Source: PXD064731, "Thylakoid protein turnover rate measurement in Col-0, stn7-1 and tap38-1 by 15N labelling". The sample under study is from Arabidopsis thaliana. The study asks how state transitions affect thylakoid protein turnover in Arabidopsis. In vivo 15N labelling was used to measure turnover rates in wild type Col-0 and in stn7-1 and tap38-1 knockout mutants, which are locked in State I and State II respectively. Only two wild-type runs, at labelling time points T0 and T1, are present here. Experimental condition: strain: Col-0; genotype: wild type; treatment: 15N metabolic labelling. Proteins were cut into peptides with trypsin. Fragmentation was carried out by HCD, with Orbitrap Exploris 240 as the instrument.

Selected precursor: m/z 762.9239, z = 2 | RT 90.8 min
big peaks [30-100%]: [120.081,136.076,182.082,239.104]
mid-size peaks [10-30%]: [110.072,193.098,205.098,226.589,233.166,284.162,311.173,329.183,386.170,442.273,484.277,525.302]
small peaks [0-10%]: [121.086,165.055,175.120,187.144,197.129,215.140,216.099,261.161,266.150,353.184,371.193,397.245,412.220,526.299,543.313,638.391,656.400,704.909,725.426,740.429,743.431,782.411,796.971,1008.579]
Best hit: ITNLTLSPSVIFGY - 99%
PTMs: none; Chemical formula: C72H113N15O21; Monoisotopic mass: 1523.8235 Da; Error: +6.4 ppm; Intensity explained: 77%; Bonds covered: 8 of 13; From protein: Photosystem II CP43 reaction center protein (psbC, P56778); Location: 199-212; Observed mass: 1523.833 Da; Cleavage: one end was not made by the enzyme
Interpreted peaks: immonium F (120.081), immonium F isotope (121.086), immonium Y (136.076), y1 (182.082), a2 (187.144), b2-H2O (197.129), int FG (205.098), b2 (215.140), int TN (216.099), int IF-CO (233.166), y2 (239.104), int IF (261.161), int PSV-H2O (266.150), int PSV (284.162), b3-H2O (311.173), b3 (329.183), int SPSV (371.193), y3 (386.170), int PSVI (397.245), b5-H2O (525.302), b5 (543.313), b6-H2O (638.391), b6 (656.400), b7-H2O (725.426), b7 (743.431), y7 (782.411), b10-H2O (1008.579)